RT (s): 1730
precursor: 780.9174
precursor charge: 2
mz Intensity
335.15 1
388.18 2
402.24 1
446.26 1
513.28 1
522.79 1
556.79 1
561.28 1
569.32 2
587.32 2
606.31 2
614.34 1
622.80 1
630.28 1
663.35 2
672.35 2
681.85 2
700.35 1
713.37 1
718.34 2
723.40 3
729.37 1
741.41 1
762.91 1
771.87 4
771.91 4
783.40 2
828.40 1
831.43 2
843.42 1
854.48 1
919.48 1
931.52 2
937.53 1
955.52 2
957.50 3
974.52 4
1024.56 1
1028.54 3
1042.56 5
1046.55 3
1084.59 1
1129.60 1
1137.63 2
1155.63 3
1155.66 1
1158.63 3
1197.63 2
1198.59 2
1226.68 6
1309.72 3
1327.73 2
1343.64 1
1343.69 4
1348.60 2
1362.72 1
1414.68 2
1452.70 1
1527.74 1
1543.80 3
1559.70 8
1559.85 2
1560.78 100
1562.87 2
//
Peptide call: VVMEKPLGTSLATSQ
Assignment confidence: 0.99
Modified residues: none | Mass error: -1.7 ppm | Protein match: Glucose-6-phosphate 1-dehydrogenase (zwf, Q8XCJ6) | Residues: 143-157 | Termini: one end was not made by the enzyme
Fragment assignments: 335.15 (y3), 388.18 (y4-H2O), 569.32 (b5-H2O), 587.32 (b5), 606.31 (y6), 681.85 (y13++), 771.91 (precursor-H2O++), 854.48 (b8), 937.53 (b9-H2O), 955.52 (b9), 957.50 (y10-NH3), 974.52 (y10), 1024.56 (b10-H2O), 1042.56 (b10), 1084.59 (y11-H2O), 1137.63 (b11-H2O), 1155.63 (b11), 1226.68 (b12), 1309.72 (b13-H2O), 1327.73 (b13)

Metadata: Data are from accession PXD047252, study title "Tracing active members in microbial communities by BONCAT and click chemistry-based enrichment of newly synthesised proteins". Species in the dataset: Saccharomyces cerevisiae and Escherichia coli str. K-12 substr. W3110. The study develops a workflow to enrich newly synthesised proteins labelled by BONCAT (azidohomoalanine) using click chemistry and streptavidin affinity capture for metaproteomics. It was tested on a mixture of AHA-labelled E. coli shifted from glucose to lactose and unlabelled yeast. It was then applied to a laboratory biogas reactor community shifted from glucose to ethanol. Sample conditions: extract: newly synthesised protein eluate (amino acid-blocked streptavidin beads). Digestion was done with trypsin. The mass spectrometer used for acquisition was Bruker Daltonics timsTOF series.